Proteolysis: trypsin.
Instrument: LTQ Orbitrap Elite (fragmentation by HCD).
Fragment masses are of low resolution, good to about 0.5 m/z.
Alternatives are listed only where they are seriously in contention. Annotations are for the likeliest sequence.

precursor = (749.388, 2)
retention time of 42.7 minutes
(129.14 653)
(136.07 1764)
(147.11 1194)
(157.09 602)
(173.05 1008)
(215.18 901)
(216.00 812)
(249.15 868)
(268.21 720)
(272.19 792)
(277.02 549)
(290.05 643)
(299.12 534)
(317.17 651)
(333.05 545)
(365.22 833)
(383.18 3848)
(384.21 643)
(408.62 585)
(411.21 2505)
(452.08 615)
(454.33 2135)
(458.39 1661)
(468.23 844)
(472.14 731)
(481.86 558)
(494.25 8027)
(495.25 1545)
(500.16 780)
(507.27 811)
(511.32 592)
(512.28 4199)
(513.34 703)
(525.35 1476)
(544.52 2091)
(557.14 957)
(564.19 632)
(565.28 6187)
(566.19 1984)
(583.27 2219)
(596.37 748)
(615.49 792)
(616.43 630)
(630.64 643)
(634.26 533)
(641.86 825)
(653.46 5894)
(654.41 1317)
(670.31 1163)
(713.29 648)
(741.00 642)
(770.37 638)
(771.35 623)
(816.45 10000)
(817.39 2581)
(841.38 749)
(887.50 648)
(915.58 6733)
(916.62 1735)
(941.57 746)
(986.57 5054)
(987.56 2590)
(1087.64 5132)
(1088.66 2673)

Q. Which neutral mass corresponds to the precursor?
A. The m/z less the proton mass (1.00728), all multiplied by 2, is 1496.761 Da.

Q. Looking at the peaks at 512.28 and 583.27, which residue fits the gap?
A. With a residue mass of 71.04, alanine (A) matches the gap of 70.99.

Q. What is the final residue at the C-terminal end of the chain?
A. Residue: lysine (K).

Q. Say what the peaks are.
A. 129.14 = y1-H2O, 136.07 = imm Y, 147.11 = y1, 317.17 = y3, 383.18 = a4, 411.21 = b4, 454.33 = y4, 458.39 = y9(2+), 494.25 = b5-H2O, 507.27 = y5-H2O, 512.28 = b5, 513.34 = b5 isotope, 525.35 = y5, 544.52 = y11(2+), 565.28 = b6-H2O, 583.27 = b6, 596.37 = y6, 653.46 = y7, 654.41 = y7 isotope, 816.45 = y8, 817.39 = y8 isotope, 915.58 = y9, 916.62 = y9 isotope, 986.57 = y10, 987.56 = y10 isotope, 1087.64 = y11, 1088.66 = y11 isotope

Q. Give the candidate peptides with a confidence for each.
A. [-17.0265]-QDAITAVYGAAHGIK (almost certain)

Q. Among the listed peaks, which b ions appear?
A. b4, b5 and b6.

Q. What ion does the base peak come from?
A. The ion at m/z 816.45 is y8, corresponding to the last 8 residues (YGAAHGIK), charge 1+.